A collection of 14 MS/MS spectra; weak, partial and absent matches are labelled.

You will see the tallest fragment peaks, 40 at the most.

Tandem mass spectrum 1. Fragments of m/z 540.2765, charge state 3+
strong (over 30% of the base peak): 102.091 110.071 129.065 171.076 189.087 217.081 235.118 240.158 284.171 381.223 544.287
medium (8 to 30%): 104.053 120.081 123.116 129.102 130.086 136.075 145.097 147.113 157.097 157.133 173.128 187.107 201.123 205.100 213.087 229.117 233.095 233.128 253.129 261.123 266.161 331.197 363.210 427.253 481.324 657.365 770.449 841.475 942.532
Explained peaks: 147.113 y1; 284.171 y2; 381.223 y3; 544.287 y4; 657.365 y5; 770.449 y6; 942.532 y8; 217.081 b2; 129.102 y1-18; 130.086 y1-17; 266.161 y2-18; 363.210 y3-18; 189.087 a2; 201.123 int VE-28; 205.100 int TM-28; 229.117 int VE; 233.095 int TM; 233.128 int YP-28; 235.118 int PH; 261.123 int YP; 104.053 imm M; 110.071 imm H; 136.075 imm Y
Peptide: TN[+0.9840]VETMTALIYPHK
ID confidence: probable
Also possible: nothing close
Measured neutral mass: 1617.808 Da

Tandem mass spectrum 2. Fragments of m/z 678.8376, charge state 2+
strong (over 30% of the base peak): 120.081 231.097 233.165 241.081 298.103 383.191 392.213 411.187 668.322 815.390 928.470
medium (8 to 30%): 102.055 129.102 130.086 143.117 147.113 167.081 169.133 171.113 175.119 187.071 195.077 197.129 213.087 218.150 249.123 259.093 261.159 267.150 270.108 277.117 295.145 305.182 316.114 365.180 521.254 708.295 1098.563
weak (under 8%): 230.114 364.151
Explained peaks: nothing assigned
Peptide: no peptide assigned
Measured neutral mass: 1355.661 Da

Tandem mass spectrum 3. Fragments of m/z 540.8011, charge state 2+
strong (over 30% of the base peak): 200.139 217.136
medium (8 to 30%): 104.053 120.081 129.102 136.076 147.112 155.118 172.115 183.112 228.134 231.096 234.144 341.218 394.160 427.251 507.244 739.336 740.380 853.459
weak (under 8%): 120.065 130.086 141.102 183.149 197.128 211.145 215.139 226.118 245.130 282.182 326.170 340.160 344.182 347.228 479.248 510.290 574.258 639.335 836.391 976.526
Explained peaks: 147.112 y1; 234.144 y2; 347.228 y3; 510.290 y4; 639.335 y5; 740.380 y6; 853.459 y7; 228.134 b2; 341.218 b3; 129.102 y1-18; 130.086 y1-17; 200.139 a2; 197.128 int IT-18; 215.139 int IT; 231.096 int TE; 326.170 int ITE-18; 344.182 int ITE; 394.160 int TEY; 507.244 int ITEY; 136.076 imm Y
Peptide: NLITEYISK
ID confidence: confident
Also possible: nothing close
Measured neutral mass: 1079.588 Da

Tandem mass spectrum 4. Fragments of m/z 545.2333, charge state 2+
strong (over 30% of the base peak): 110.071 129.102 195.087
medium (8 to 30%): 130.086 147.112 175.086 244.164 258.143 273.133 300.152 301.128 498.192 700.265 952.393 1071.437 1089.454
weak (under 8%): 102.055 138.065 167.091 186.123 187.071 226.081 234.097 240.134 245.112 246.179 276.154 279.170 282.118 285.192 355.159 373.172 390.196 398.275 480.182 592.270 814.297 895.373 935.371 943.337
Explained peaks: 147.112 y1; 276.154 y2; 390.196 y3; 592.270 y4; 895.373 y7; 952.393 y8; 195.087 b2; 282.118 b3; 498.192 b5; 700.265 b6; 129.102 y1-18; 130.086 y1-17; 258.143 y2-18; 373.172 y3-17; 935.371 y8-17; 480.182 b5-18; 167.091 a2; 1089.454 precursor; 102.055 imm E; 110.071 imm H
Peptide: HGSSEW[+15.9949]NEK
ID confidence: probable
Also possible: nothing close
Measured neutral mass: 1088.452 Da

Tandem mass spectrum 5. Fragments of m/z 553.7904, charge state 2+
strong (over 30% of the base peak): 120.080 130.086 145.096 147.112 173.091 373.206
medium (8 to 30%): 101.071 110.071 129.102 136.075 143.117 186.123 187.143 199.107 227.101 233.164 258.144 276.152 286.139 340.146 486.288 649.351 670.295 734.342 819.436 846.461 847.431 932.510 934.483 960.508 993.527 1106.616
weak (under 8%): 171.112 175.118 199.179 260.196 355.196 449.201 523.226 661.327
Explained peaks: 147.112 y1; 276.152 y2; 373.206 y3; 486.288 y4; 649.351 y5; 934.483 y8; 173.091 b2; 129.102 y1-18; 130.086 y1-17; 258.144 y2-18; 355.196 y3-18; 145.096 a2; 143.117 int GI-28; 171.112 int GI; 199.107 int PE-28; 227.101 int PE; 286.139 int N[+0.9840]GI; 449.201 int N[+0.9840]GIY; 136.075 imm Y
Peptide: TAN[+0.9840]GIYLPEK
ID confidence: probable
Also possible: nothing close
Measured neutral mass: 1105.566 Da

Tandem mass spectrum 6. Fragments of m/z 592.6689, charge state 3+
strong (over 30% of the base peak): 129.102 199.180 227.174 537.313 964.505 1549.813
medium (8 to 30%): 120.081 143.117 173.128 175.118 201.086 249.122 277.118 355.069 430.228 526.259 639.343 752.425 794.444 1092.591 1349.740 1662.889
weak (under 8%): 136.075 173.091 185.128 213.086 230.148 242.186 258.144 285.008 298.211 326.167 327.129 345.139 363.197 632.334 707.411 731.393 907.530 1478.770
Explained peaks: nothing assigned
Peptide: none found
Measured neutral mass: 1774.985 Da

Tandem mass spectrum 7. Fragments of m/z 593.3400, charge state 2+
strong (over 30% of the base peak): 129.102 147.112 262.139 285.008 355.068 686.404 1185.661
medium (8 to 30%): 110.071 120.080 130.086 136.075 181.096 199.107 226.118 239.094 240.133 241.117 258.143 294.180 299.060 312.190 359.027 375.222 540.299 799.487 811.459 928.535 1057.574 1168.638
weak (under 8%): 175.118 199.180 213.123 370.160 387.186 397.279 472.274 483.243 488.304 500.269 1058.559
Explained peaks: 147.112 y1; 686.404 y6; 799.487 y7; 928.535 y8; 1057.574 y9; 258.143 b2; 387.186 b3; 500.269 b4; 129.102 y1-18; 130.086 y1-17; 240.133 b2-18; 241.117 b2-17; 370.160 b3-17; 483.243 b4-17; 472.274 a4; 1185.661 precursor; 540.299 int P[+15.9949]ALLE
Peptide: KEEIP[+15.9949]ALLEK
ID confidence: likely
Also possible: nothing close
Measured neutral mass: 1184.665 Da

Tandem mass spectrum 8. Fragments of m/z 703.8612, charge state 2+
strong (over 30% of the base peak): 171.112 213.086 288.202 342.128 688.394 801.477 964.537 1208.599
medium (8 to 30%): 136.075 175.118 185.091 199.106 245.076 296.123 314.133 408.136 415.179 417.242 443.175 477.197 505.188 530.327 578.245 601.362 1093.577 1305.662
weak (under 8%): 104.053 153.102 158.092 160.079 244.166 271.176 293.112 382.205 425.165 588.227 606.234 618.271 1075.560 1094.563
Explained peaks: nothing assigned
Peptide: unidentified
Measured neutral mass: 1405.708 Da

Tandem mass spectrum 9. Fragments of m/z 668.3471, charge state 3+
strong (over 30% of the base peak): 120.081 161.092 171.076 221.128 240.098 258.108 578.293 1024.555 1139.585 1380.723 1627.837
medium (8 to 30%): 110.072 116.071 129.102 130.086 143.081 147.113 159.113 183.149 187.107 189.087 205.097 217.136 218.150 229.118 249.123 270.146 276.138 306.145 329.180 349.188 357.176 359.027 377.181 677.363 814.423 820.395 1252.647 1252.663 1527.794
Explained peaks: nothing assigned
Peptide: unknown
Measured neutral mass: 2002.019 Da

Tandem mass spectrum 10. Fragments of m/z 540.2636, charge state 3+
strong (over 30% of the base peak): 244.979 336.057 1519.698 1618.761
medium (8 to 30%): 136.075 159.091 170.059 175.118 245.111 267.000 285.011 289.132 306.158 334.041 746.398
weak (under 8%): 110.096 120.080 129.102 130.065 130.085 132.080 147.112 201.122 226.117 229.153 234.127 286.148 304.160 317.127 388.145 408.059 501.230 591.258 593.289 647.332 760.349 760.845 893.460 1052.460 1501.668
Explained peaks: 175.118 y1; 304.160 y2; 1052.460 y9; 591.258 y10^2; 1519.698 y13; 760.349 y13^2; 286.148 y2-18; 1501.668 y13-18; 1618.761 precursor; 760.845 y13^2+i
Peptide: VPQLEIVPNSAEER, carrying a calcium ion in place of two protons (+37.947 Da) at an undetermined site
ID confidence: possible
Also possible: nothing close
Measured neutral mass: 1617.769 Da

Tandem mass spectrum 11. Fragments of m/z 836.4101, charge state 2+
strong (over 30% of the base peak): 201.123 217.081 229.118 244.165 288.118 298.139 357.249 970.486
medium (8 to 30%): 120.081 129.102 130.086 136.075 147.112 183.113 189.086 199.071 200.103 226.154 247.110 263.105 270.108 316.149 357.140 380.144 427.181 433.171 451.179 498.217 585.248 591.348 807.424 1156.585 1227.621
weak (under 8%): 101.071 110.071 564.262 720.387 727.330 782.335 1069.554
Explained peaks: nothing assigned
Peptide: no reliable match
Measured neutral mass: 1670.806 Da

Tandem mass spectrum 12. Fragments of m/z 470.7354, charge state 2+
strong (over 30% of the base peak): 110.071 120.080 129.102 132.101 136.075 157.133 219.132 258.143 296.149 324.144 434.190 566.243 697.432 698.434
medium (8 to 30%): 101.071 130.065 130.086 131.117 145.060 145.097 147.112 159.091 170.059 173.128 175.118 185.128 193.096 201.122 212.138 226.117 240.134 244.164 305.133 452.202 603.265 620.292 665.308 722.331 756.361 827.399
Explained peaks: 132.101 y1; 219.132 y2; 324.144 b2; 452.202 b3; 566.243 b4; 665.308 b5; 722.331 b6; 201.122 y2-18; 258.143 y3-18; 434.190 b3-18; 296.149 a2; 145.060 int GS; 101.071 imm Q; 110.071 imm H; 159.091 imm W
Peptide: HWQNVGSL
ID confidence: confident
Also possible: nothing close
Measured neutral mass: 939.456 Da
Cleavage: one end was not made by the enzyme

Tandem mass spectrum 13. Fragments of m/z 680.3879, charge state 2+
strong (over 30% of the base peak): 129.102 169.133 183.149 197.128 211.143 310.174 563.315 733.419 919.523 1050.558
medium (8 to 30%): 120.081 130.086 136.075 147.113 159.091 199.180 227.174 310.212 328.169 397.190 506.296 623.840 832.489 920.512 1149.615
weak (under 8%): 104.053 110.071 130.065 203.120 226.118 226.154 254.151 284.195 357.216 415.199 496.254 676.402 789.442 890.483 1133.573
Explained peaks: 147.113 y1; 506.296 y4; 563.315 y5; 676.402 y6; 733.419 y7; 832.489 y8; 919.523 y9; 1050.558 y10; 1149.615 y11; 623.840 y12^2; 211.143 b2; 310.212 b3; 129.102 y1-18; 130.086 y1-17; 183.149 a2; 169.133 int PV-28; 197.128 int PV; 328.169 int PVM; 415.199 int PVMS; 104.053 imm M; 120.081 imm F
Peptide: IPVMSVGLGP[+15.9949]VFK
ID confidence: possible
Also possible: nothing close
Measured neutral mass: 1358.761 Da

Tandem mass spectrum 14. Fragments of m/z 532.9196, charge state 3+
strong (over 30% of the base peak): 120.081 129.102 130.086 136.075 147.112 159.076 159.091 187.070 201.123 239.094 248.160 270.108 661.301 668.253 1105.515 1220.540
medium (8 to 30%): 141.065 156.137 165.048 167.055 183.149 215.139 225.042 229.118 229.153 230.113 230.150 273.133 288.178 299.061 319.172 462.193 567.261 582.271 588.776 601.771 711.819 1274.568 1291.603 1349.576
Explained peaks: 147.112 y1; 248.160 y2; 187.070 b2; 1220.540 b11; 1349.576 b12; 129.102 y1-18; 130.086 y1-17; 230.150 y2-18; 1291.603 y11-18; 270.108 b3-18; 159.076 a2
Peptide: DATQIEINPLSETK and a calcium ion in place of two protons (+37.947 Da), position not fixed by the fragments
ID confidence: possible
Also possible: nothing close
Measured neutral mass: 1595.737 Da

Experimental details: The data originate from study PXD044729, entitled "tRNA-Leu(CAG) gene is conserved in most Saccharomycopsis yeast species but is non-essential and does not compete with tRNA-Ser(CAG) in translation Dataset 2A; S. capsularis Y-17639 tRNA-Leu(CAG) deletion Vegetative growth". The sample was taken from Saccharomycopsis capsularis. The study asks whether the conserved tRNA-Leu(CAG) gene in Saccharomycopsis yeasts, which translate CUG as serine, contributes to leucine translation at CUG codons. This dataset covers proteomics of an S. capsularis strain with the single tRNA-Leu(CAG) gene deleted, grown vegetatively, to check the amino acid identity at CUG sites. Cells from YPD agar (3 days, 25°C) lysed and digested with LysC/trypsin using the Preomics iST kit (whole lysate or iST fractionation); C18 nanoLC with an ACN gradient; Q Exactive data-dependent top-12 HCD acquisition. The proteins were cleaved with trypsin. The experiment used Q Exactive as its mass spectrometer. Multiply charged fragments may be listed at their singly charged m/z, since the data were charge-deconvoluted.